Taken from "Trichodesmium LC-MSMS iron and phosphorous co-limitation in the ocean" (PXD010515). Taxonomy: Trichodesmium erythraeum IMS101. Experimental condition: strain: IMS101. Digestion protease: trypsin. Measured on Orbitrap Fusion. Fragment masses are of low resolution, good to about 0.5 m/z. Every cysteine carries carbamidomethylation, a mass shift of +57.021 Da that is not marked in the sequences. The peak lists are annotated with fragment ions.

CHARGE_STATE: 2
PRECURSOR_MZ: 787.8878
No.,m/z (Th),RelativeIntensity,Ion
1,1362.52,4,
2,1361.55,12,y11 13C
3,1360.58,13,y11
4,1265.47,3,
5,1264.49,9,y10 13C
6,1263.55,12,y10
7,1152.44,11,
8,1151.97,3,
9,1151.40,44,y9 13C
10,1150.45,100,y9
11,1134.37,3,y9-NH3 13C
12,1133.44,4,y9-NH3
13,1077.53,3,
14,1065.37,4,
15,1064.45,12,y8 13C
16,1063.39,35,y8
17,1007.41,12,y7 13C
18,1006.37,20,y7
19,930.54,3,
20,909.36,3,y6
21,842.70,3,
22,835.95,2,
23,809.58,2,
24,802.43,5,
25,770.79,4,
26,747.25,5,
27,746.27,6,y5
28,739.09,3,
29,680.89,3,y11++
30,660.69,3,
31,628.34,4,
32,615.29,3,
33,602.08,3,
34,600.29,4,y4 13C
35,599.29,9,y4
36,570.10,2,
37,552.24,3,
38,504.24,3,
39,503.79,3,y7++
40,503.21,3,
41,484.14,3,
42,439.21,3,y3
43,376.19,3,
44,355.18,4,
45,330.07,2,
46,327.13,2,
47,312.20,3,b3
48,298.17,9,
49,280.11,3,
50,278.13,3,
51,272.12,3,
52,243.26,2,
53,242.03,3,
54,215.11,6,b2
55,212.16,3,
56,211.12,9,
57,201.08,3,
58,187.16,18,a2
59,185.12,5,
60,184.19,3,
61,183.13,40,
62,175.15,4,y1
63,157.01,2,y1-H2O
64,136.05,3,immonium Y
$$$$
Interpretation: TIPISGPYFCYTR
Probability: 99%
PTMs: only the fixed ones; Molecular formula: C73H107N17O20S; Calculated mass: 1573.7599 Da; Precursor error: +0.7 ppm; Share of listed intensity explained: 66%; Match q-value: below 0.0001; Protein match: Aldehyde dehydrogenase (Acceptor) (Tery_2599, Q111M9); Protein positions: 138-150; Precursor neutral mass: 1573.761 Da; Residues the ladder does not order: T1-I2, Y11-T12